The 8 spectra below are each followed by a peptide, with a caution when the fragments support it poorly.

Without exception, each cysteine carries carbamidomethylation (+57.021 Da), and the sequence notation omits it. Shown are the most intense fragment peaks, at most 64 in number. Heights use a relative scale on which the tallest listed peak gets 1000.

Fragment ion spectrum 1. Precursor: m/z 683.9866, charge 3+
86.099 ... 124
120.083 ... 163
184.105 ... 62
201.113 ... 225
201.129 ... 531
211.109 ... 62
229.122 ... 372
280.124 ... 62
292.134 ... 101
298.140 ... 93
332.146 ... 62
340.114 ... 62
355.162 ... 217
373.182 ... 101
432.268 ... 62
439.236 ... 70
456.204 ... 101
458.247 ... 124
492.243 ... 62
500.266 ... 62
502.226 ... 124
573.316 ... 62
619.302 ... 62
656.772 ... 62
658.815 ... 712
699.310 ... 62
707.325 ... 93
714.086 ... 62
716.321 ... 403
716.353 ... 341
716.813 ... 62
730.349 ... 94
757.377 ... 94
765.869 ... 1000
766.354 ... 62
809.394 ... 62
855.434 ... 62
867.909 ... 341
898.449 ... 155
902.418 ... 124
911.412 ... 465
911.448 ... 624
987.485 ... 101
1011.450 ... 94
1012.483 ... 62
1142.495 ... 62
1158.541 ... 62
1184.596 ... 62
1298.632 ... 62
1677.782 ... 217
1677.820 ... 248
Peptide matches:
- DLSGFVDGTENPAGEETRR [90%]
Explained intensity: 57% | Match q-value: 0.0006
What each peak is:
ion	m/z
L/I immonium	86.10
F immonium	120.08
b2-H2O	211.11
b2	229.12
b3-H2O	298.14
b4-H2O	355.16
y3	432.27
b5-H2O	502.23
b6	619.30
y12 2+	658.82
y13-H2O 2+	707.33
y13 2+	716.32
y6-NH3	730.35
y14 2+	765.87
y16 2+	867.91
y8-NH3	898.45
y17-H2O 2+	902.42
y17 2+	911.41
y9-NH3	1012.48
y10	1158.54
y12-H2O	1298.63
y15	1677.78

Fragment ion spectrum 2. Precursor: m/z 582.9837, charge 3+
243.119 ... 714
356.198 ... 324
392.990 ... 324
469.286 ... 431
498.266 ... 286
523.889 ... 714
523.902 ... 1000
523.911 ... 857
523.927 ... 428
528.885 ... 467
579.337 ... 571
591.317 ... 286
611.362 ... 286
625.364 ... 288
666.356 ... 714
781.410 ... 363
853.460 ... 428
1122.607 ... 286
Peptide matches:
- NQIIGVLDIDSTVFGR [90%]
Explained intensity: 20% | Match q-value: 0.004
What each peak is:
ion	m/z
b3	356.20
b4	469.29
b6	625.36
y6	666.36

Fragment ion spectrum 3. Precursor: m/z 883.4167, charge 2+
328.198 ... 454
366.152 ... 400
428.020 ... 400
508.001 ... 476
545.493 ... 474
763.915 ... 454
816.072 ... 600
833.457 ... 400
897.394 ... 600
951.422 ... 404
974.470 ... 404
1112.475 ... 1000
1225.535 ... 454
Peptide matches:
- QGLEIISQCFDEAKQ [60%]
- anything else [40%]
What each peak is:
ion	m/z
y3-H2O	328.20
y7	897.39
y9	1112.48
y10	1225.54

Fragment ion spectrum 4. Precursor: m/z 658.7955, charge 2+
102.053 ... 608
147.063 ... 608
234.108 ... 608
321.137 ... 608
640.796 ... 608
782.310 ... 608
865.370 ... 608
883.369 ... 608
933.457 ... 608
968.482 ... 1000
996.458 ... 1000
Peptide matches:
- HGLCNAETLSSQ [90%]
Explained intensity: 54% | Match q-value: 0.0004
What each peak is:
ion	m/z
y2	234.11
y3	321.14
b7	782.31
b8-H2O	865.37
b8	883.37
b9	996.46

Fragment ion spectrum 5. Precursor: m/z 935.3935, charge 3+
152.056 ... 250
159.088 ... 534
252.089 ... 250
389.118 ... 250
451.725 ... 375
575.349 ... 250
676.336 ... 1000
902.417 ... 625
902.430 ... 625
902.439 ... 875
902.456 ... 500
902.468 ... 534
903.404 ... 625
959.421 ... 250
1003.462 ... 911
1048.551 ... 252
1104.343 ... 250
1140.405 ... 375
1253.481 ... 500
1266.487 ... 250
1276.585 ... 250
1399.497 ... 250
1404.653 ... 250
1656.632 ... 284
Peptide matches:
- DDGTTSCGCWIFAGSWTPEGNQMAR [60%]
- anything else [40%]
What each peak is:
ion	m/z
y6	676.34
y8	902.42
y9	1003.46
b11	1253.48
y11	1276.59
y13	1404.65

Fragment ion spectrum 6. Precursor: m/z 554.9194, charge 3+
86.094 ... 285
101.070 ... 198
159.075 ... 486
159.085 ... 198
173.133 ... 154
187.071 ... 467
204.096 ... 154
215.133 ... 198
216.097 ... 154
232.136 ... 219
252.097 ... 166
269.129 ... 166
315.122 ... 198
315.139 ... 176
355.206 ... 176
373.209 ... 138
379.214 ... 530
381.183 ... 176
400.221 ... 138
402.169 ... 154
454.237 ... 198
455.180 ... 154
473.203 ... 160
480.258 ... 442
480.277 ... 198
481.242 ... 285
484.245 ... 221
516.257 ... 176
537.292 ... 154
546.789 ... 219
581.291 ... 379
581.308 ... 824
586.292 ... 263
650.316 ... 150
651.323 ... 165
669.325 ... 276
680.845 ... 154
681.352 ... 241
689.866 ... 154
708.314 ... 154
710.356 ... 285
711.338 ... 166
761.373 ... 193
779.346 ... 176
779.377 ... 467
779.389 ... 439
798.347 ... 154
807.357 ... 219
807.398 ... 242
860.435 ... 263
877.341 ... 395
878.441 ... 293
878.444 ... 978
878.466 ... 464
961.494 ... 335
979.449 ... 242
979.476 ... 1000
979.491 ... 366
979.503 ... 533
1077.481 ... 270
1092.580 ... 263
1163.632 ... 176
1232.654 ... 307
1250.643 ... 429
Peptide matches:
- DAQSALTVS(ph)ETTFGR [99%]
Explained intensity: 43% | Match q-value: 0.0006
What each peak is:
ion	m/z
L/I immonium	86.09
a2	159.08
b2	187.07
y2	232.14
SALT internal	373.21
y3	379.21
QSAL internal	400.22
b4	402.17
b5-H2O	455.18
b5	473.20
y4	480.26
y10-H3PO4 2+	546.79
y5	581.31
b6	586.29
b7-H2O	669.33
y13-H3PO4 2+	689.87
y6	710.36
y7-H3PO4	779.38
y7	877.34
y8-H3PO4	878.44
y9-H3PO4	979.49
y9	1077.48
y10-H3PO4	1092.58
y11-H3PO4	1163.63
y12-H3PO4	1250.64

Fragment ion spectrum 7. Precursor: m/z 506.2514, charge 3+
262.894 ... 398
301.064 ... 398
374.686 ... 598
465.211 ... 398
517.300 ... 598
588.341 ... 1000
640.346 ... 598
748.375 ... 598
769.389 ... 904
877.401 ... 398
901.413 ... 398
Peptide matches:
- VDRPTAECAAALDK [90%]
Explained intensity: 81% | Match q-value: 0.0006
What each peak is:
ion	m/z
y7 2+	374.69
b8 2+	465.21
y5	517.30
y6	588.34
b6	640.35
y7	748.38
b7	769.39
y8	877.40

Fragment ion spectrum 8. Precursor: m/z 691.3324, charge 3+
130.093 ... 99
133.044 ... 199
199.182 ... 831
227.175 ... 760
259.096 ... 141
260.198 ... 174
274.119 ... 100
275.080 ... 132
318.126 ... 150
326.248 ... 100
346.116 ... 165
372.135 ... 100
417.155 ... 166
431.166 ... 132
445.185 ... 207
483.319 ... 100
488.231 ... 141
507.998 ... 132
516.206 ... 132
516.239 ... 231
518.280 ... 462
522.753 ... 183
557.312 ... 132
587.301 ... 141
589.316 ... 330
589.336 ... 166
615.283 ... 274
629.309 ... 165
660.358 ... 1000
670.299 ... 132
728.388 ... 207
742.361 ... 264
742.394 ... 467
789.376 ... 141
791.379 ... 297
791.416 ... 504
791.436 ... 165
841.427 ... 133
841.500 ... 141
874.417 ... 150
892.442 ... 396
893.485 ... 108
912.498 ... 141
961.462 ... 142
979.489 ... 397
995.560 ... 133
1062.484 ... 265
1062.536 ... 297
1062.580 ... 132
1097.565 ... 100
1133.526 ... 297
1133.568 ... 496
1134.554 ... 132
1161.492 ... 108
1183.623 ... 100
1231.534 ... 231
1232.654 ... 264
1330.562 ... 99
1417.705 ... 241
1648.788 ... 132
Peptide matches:
- IIVACGGAVATS(ph)TMAAEEIK [70%]
- IIVACGGAVAT(ph)STMAAEEIK [25%]
The fragments leave the site open.
What each peak is, taking the likeliest candidate:
ion	m/z
C(cam) immonium	133.04
a2	199.18
b2	227.18
y2	260.20
CGG internal	275.08
b3	326.25
ACGG internal	346.12
y4	518.28
b5	557.31
y5	589.32
y6	660.36
b8	742.39
y16-H3PO4 2+	789.38
y8-H2O	874.42
y8	892.44
b10	912.50
y9-H3PO4	961.46
y11-H3PO4	1133.57
b13-H3PO4	1183.62
y11	1231.53
y15-H3PO4	1417.71
y17-H3PO4	1648.79

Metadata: Sample origin: Escherichia coli. For digestion, trypsin was used. The instrument in this experiment was TripleTOF 5600.